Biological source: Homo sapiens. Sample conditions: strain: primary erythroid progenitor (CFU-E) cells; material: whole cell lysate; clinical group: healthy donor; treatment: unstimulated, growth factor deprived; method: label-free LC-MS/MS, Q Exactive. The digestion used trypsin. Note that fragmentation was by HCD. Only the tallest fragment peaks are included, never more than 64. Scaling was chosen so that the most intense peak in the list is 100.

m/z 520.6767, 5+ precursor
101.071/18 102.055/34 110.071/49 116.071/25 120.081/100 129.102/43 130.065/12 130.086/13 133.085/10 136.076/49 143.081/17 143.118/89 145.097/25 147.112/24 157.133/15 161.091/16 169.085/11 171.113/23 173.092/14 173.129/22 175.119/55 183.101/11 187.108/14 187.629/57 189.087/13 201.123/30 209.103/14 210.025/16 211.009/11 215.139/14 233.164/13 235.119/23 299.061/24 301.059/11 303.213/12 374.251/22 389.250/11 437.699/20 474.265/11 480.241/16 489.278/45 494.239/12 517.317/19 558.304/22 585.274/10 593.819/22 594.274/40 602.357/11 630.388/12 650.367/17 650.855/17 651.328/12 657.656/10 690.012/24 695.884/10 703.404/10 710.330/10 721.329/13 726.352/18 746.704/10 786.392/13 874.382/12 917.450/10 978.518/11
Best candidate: SRKEEEDLEALIAHFQTLDAKR
Assignment confidence: confident
Not ruled out: none
Modifications: none; Theoretical neutral mass: 2598.3402 Da; Error: +2.7 ppm; Share of listed intensity explained: 41%; Bonds covered: 13 of 21; Protein match: Kelch domain-containing protein 4 (KLHDC4, Q8TBB5); Location: 29-50; Taxon: Homo sapiens
Labelled peaks:
120.081 → immonium F
187.629 → y3++
175.119 → y1
110.071 → immonium H
489.278 → y4
594.274 → b10++
102.055 → immonium E
374.251 → y3
593.819 → y10++
558.304 → y9++
437.699 → b7++
101.071 → immonium Q
650.367 → y11++
303.213 → y2
874.382 → b7
494.239 → b8++
602.357 → y5
978.518 → y8
585.274 → b10-H2O++
703.404 → y6